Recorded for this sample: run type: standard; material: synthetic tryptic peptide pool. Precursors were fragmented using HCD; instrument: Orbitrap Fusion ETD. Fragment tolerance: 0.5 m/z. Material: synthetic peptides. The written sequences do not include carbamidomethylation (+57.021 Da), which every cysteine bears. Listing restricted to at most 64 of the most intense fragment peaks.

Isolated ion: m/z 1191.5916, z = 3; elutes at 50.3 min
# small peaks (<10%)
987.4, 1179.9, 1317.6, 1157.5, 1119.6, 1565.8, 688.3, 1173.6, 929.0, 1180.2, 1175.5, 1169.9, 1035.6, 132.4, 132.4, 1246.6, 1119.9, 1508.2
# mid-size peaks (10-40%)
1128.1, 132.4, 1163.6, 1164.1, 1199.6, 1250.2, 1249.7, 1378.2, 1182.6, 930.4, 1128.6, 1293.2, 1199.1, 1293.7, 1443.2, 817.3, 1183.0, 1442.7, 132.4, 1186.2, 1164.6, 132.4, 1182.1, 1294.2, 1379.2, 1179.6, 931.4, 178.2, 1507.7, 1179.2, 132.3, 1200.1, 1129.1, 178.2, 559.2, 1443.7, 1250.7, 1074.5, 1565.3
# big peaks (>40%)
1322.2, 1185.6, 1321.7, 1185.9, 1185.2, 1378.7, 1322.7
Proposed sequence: SQDLDEELGSTAAGEIVEADVAIGKGDETPLTNVK with an M+1 precursor (45%); or SQDLDEELGSTAAGEIVEADVAIGKGDETPLTN[Deamidated]VK (25%)
Measured neutral mass: 3571.753 Da (M+1 peak)
Peak identities, assuming the first:
929.0	y18++
1035.6	y20++
1128.1	y22++
1163.6	y23++
1199.6	y24++
1249.7	y25++
1293.2	y26++
1321.7	y27++
1378.7	y28++
1443.2	y29++
1507.7	y30++
1565.3	y31++
559.2	b5
688.3	b6
817.3	b7
930.4	b8
987.4	b9
1074.5	b10
1175.5	b11
1246.6	b12
1317.6	b13
1157.5	b23++ or b11-H2O
1185.6	parent-H2O+++
931.4	b8 isotope